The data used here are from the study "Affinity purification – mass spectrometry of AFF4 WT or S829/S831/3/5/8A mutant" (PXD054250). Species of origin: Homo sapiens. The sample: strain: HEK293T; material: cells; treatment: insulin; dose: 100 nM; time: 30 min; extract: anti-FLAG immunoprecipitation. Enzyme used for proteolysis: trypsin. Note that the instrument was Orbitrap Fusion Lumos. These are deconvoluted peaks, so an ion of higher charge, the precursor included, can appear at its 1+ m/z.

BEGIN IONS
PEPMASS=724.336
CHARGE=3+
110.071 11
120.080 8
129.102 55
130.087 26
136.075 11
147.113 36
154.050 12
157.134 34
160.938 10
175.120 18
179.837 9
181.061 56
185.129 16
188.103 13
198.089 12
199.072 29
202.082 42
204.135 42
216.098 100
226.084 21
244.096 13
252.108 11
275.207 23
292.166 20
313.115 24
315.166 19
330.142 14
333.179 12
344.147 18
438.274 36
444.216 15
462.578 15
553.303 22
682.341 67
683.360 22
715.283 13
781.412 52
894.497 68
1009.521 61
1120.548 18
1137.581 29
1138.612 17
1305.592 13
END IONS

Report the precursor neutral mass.
2169.986 Da = 3 × (m/z − 1.00728).

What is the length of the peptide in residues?
Length: 18 residues.

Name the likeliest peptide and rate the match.
SQNSELNNM(ox)QDLVEDYKK (confident, 99%)

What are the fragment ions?
- b2, 216.10
- y7, 894.50
- y5, 682.34
- y8, 1009.52
- y1-H2O, 129.10
- y6, 781.41
- internal NS, 202.08
- y3, 438.27
- y1, 147.11
- b2-NH3, 199.07
- y9, 1137.58
- y1-NH3, 130.09
- b3-NH3, 313.12
- y2, 275.21
- y4, 553.30
- internal YK, 292.17
- y9-NH3, 1120.55
- internal VED, 344.15
- b3, 330.14
- a2, 188.10
- b2-H2O, 198.09
- Y immonium, 136.08

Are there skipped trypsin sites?
No cut occurred after K17, so the count is 1.

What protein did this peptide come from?
Keratin, type II cytoskeletal 2 epidermal (KRT2, P35908), residues 249 to 266.

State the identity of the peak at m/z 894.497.
The m/z 894.497 peak is y7, meaning the last 7 residues (LVEDYKK), charge 1+.

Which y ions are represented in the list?
y1, y2, y3, y4, y5, y6, y7, y8 and y9.